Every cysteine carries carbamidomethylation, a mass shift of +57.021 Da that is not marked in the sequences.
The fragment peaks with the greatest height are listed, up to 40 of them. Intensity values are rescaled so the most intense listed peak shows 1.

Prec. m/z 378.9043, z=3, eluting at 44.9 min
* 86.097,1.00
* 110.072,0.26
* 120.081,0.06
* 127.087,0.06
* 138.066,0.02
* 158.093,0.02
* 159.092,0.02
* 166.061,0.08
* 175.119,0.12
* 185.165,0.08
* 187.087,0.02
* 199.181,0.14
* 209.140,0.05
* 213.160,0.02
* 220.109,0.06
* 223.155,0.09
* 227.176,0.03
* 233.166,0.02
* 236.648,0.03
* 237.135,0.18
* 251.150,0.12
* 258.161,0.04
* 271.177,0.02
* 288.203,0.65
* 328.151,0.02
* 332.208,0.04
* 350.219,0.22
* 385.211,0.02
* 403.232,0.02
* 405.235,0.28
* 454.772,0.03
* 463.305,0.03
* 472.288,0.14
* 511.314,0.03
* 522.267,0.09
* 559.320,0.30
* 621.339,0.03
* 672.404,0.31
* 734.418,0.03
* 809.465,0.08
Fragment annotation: 175.12 y1+ +R, 288.20 y2+ +L, 403.23 y3+ +D, 559.32 y5+ +GV, 672.40 y6+ +L, 809.47 y7+ +H, 405.24 y7++, 454.77 y8++ +V, 511.31 y9++ +L, 227.18 b2+ +IL, 463.31 b4+ +VH, 158.09 y1-NH3+, 271.18 y2-NH3+, 199.18 a2+, 185.17 int(LV-CO), 209.14 int(VH-CO), 213.16 int(LV), 223.16 int(HL-CO), 237.14 int(VH), 251.15 int(HL), 350.22 int(LVH), 385.21 int(LGVD), 86.10 immonium L/I, 110.07 immonium H
Peptide call: ILVHLGVDLR
P(correct): 99%
Mods: none; Formula: C52H91N15O13; Monoisotopic mass: 1133.6921 Da; Explained intensity: 84%; Bond coverage: 8 of 9; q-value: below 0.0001; From protein: Transcriptional accessory protein (FRAAL0492, Q0RTD4); Location: 296-305

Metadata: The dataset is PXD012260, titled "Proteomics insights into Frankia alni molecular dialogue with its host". This sample is of Frankia alni ACN14a origin. Experimental condition: strain: ACN14a. Digestion of the proteins employed trypsin. Mass spectrometer used: Q Exactive.